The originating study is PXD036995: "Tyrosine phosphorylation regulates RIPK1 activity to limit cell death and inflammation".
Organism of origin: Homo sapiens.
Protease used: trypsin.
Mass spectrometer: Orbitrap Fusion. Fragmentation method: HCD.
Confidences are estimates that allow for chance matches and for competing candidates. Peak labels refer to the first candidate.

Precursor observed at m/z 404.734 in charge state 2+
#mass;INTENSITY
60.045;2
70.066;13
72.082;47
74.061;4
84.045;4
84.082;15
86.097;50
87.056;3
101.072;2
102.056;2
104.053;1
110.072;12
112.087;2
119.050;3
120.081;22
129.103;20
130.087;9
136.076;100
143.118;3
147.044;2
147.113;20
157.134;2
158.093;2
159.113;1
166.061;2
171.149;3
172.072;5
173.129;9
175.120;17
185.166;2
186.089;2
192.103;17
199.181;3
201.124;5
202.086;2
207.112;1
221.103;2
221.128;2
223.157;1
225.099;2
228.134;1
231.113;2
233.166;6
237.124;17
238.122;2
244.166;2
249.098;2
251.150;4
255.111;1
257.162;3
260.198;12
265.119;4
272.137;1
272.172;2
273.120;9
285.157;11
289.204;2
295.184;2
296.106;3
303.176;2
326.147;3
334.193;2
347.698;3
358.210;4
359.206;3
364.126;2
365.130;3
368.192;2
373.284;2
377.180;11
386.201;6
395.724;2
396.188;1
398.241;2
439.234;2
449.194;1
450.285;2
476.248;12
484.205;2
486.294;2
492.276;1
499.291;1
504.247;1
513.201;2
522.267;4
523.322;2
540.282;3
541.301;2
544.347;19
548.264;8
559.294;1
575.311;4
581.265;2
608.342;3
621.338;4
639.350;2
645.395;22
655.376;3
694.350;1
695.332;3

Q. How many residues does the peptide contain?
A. It has 7 residues.

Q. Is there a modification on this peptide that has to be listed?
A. The answer is no.

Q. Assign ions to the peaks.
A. 74.061 = Imm-T, 84.082 = Imm-K-NH3, 86.097 = Imm-L/I, 87.056 = Imm-N, 129.103 = y1-H2O, 130.087 = y1-NH3, 136.076 = Imm-Y, 147.113 = y1, 237.124 = a2, 244.166 = y4++, 255.111 = internal-TGN-H2O, 260.198 = y2, 265.119 = b2, 273.120 = internal-TGN, 285.157 = internal-GNI, 373.284 = y3, 395.724 = parent-H2O++, 398.241 = internal-GNII, 544.347 = y5, 645.395 = y6

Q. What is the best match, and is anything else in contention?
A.
  YTGNIIK	99%